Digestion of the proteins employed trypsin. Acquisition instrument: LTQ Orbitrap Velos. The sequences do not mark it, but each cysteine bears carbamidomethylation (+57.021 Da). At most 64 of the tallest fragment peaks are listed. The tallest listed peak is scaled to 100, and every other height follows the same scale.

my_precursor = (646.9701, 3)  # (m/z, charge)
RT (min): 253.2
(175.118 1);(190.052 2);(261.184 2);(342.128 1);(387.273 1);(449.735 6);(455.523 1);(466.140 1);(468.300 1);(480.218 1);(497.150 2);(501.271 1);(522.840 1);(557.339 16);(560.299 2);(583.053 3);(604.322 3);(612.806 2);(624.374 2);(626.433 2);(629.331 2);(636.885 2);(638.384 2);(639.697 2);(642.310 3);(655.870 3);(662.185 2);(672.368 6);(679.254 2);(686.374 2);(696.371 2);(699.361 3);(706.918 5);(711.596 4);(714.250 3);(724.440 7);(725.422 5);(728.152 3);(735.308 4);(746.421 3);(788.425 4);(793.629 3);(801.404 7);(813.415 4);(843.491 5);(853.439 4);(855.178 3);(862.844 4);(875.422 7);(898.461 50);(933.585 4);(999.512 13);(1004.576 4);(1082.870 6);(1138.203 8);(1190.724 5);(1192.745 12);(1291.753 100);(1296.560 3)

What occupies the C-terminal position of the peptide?
Arginine (R).

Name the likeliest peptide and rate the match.
* (ac)-M(ox)FCSISGVTPEDPVVSR (prob. 0.99)

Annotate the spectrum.
y1 175.118
b1 190.052
int(PED) 342.128
y8++ 449.735
b3 497.150
y5 557.339
y12-H2O++ 612.806
y6 672.368
b5-H2O 679.254
y7 801.404
y16++ 875.422
y8 898.461
y9 999.512

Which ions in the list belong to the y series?
y1, y5, y6, y7, y8, y9 and y16.

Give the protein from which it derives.
Pre-mRNA-processing factor 19 (LOC112282899, A9SC45), residues 1 to 17 (shared; other genes: 1).